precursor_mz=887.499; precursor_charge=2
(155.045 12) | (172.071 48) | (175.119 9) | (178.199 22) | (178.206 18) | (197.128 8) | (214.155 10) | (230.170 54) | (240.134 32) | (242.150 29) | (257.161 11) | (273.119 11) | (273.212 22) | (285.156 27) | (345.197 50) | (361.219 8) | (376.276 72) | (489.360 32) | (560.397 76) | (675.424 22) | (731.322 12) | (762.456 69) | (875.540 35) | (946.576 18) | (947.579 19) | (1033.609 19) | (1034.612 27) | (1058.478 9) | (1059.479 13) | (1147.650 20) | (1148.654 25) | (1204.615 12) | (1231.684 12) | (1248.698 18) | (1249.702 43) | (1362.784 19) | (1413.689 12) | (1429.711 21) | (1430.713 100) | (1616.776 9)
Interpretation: GNIQLTNSAISDALK[+229.1629], secure
Modified residues: a TMT 6/10/11-plex tag on K15; Explained intensity: 58%; Protein: Interferon-inducible GTPase 1 (Iigp1, Q9QZ85); Position in protein: 49-63; Protein's organism: Mus musculus; Residues whose order the peaks leave open: G1-N2, Q4-L5
Identified fragments:
mz,ion
560.397,y3
376.276,y1
762.456,y5
230.170,tag ion
172.071,b2
875.540,y6
489.360,y2
242.150,IQ internal
285.156,b3
1148.654,y9 isotope
675.424,y4
1147.650,y9
947.579,y7 isotope
1033.609,y8
1248.698,y10
946.576,y7
155.045,b2-NH3
273.119,NSA internal
257.161,a3
214.155,IQ-CO internal

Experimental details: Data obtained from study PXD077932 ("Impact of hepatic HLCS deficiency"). Source species: Mus musculus. Liver lysed in 8 M urea/TEAB, digested with LysC and trypsin, TMT 10-plex labelled, basic pH reverse-phase fractionation into 24 fractions, each run 2 h on Easy nLC 1200 with Orbitrap Fusion Lumos, HCD MS2. Recorded for this sample: run type: fraction series; material: liver; genotype: Hlcs floxed; time: 24 h fasted; tmt mix: eGFP-injected control and iCre-injected Hlcs liver knockout; fraction: 15. Digested with trypsin. The peptide ions were fragmented by HCD; the mass spectrometer was Orbitrap Fusion Lumos.